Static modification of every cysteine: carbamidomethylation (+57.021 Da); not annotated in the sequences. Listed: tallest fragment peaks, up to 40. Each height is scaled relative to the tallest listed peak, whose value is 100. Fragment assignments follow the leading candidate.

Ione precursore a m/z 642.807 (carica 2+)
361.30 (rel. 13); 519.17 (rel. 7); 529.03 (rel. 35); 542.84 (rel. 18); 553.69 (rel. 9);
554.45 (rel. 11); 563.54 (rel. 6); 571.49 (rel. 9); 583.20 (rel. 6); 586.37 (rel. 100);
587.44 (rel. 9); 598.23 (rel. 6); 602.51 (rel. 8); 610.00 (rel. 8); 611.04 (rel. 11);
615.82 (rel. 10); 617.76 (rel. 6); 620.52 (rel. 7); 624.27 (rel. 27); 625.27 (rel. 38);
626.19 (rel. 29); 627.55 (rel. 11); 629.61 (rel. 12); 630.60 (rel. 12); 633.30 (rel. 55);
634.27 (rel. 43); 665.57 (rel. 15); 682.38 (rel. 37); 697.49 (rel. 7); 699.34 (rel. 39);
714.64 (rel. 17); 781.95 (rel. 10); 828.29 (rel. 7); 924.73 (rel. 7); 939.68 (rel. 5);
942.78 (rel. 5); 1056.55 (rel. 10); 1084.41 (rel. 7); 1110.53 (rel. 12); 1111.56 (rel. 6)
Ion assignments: y2 at 361.30, y4 at 586.37, y8 at 1056.55, y8++ at 529.03, b6 at 699.34, b9 at 1110.53, y5-NH3 at 697.49, b6-NH3 at 682.38, y4 13C at 587.44, b9 13C at 1111.56
Peptide candidates: {"VENNNQPQWR": "99%"}
Modified residues: none | Chemical formula: C54H81N19O18 | Monoisotopic mass: 1283.6007 Da | Intensity explained: 39% | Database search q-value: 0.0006 | Order not shown by the fragments: V1-E2, N3-Q6, P7-Q8

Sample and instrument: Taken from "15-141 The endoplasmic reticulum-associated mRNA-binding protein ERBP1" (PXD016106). The sample was obtained from Trypanosoma brucei. Conditions of this sample: material: bloodstream-form cells, affinity-purified protein complexes; extract: tandem affinity purification eluate. Digestion: trypsin. Acquisition: CID on LTQ Orbitrap. Fragments were measured at unit resolution, so match them within 0.5 m/z.